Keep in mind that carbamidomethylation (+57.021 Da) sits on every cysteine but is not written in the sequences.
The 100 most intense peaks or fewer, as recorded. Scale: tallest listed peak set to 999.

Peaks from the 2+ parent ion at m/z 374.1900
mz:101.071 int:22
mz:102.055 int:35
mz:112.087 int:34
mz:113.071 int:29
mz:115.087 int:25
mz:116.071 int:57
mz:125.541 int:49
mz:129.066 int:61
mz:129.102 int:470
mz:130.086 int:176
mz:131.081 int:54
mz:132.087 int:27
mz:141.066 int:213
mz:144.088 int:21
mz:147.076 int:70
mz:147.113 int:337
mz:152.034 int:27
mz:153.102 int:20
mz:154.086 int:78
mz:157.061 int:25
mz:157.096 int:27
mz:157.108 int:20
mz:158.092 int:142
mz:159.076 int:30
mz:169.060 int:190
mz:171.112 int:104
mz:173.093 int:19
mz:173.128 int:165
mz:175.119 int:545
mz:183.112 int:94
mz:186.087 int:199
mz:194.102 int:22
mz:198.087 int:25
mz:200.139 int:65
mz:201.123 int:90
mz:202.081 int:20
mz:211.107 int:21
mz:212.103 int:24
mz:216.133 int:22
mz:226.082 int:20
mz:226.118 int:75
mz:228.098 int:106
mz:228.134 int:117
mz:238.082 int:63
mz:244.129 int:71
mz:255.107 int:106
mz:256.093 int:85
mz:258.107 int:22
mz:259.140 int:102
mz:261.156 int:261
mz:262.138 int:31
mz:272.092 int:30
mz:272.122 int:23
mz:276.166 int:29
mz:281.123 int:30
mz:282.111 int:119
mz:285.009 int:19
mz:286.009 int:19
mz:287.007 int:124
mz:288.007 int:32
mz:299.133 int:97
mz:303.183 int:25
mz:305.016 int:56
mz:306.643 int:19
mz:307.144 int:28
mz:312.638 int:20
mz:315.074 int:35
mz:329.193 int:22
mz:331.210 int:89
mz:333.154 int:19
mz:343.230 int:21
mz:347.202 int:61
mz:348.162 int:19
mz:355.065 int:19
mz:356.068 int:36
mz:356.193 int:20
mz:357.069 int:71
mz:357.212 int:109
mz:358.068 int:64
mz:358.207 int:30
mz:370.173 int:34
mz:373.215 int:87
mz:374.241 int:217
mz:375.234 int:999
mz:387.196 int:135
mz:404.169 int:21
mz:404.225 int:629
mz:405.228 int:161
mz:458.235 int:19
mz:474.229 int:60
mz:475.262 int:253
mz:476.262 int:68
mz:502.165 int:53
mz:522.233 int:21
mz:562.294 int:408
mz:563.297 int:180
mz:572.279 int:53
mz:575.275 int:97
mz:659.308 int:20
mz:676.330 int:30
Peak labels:
mz,ion
112.087,immonium R-NH3
157.108,y1-H2O
158.092,a2
169.060,b2-NH3
175.119,y1
186.087,b2
194.102,y4-NH3++
255.107,b3-H2O
256.093,b3-NH3
259.140,y2-NH3
276.166,y2
329.193,y3-H2O
347.202,y3
387.196,y4-NH3
404.225,y4
405.228,y4 isotope
458.235,y5-NH3
475.262,y5
476.262,y5 isotope
562.294,y6
563.297,y6 isotope
659.308,y7-NH3
676.330,y7
Interpretation: ANSAGATR, probability 99%
Mods: none
Chemical formula: C28H50N12O12
Calculated mass: 746.3671 Da
Share of listed intensity explained: 36%
Observed mass: 746.365 Da
Residues the ladder does not order: none

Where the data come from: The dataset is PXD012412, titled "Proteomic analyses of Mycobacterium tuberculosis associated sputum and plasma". The study's record names Mycobacterium tuberculosis and Homo sapiens. Conditions of this sample: material: blood plasma; extract: FASP tryptic digest. Proteolysis was carried out with trypsin. Instrument: Q Exactive, HCD.